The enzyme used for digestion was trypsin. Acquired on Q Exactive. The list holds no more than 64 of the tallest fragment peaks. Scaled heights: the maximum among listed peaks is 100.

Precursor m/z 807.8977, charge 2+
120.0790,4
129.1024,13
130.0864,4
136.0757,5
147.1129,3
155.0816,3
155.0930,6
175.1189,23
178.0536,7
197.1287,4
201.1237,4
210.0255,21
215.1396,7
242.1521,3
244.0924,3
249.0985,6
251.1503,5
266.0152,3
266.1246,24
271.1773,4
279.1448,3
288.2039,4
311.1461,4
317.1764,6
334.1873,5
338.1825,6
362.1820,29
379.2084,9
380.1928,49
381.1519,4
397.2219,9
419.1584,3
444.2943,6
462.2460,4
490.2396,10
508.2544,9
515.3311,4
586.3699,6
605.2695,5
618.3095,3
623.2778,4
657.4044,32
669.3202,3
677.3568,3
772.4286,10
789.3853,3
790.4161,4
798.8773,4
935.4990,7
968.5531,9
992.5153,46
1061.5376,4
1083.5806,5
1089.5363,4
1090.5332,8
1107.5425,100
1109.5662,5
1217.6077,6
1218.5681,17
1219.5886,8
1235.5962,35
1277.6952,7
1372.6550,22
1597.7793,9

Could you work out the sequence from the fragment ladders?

Since the precursor at m/z 807.8977 has charge 2+, its neutral mass is 1613.781 Da.

y ladder, starting at 19.018 for water plus a proton, read from the C-terminus:
y1 175.1189: +156.1011 = R
y2 288.2039: +113.0850 = L/I
y ion 444.2943: +156.0904 = a gap that may be R, or G + V (this step gives no order)
y ion 515.3311: +71.0368 = A
y ion 586.3699: +71.0388 = A
y ion 657.4044: +71.0345 = A
y ion 772.4286: +115.0242 = D
y ion 935.4990: +163.0704 = Y
y ion 992.5153: +57.0163 = G
y ion 1107.5425: +115.0272 = maybe D
y ion 1235.5962: +128.0537 = Q
y ion 1372.6550: +137.0588 = H
Remainder from the last y ion to MH+: 242.13 = a gap that may be E + L/I, or K + N (this step gives no order)

With a proton (1.007) as the starting point, the b ladder from the N-terminus reads:
b ion 380.1928: +379.1855 = a gap of unknown composition
b ion 508.2544: +128.0616 = Q
b ion 623.2778: +115.0234 = maybe D

So far the sequence reads {242.13}HQ{115.0234}GYDAAA{156.0904}LR, with masses in place of the unread parts. Any L could be I.

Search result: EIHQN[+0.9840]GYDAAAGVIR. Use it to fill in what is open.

The gap of 242.13 is EI, calculated 242.127.
The gap of 115.0234 is N[+0.9840], calculated 115.027.
The gap of 156.0904 is GV, calculated 156.090.
Peptide mass: 1613.780 Da (calculated).

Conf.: high
Fragment matches: 136.0757 (imm(Y)), 175.1189 (y1), 215.1396 (a2), 244.0924 (internal QN[+0.9840]), 251.1503 (internal IH), 266.1246 (internal HQ), 271.1773 (y2-NH3), 288.2039 (y2), 362.1820 (b3-H2O), 379.2084 (internal IHQ), 380.1928 (b3), 381.1519 (internal HQN[+0.9840]), 444.2943 (y4), 490.2396 (b4-H2O), 508.2544 (b4), 515.3311 (y5), 586.3699 (y6), 605.2695 (b5-H2O), 618.3095 (y12^2), 623.2778 (b5), 657.4044 (y7), 772.4286 (y8), 798.8773 (precursor-H2O^2), 935.4990 (y9), 992.5153 (y10), 1089.5363 (y11-H2O), 1090.5332 (y11-NH3), 1107.5425 (y11), 1217.6077 (y12-H2O), 1218.5681 (y12-NH3), 1235.5962 (y12), 1372.6550 (y13)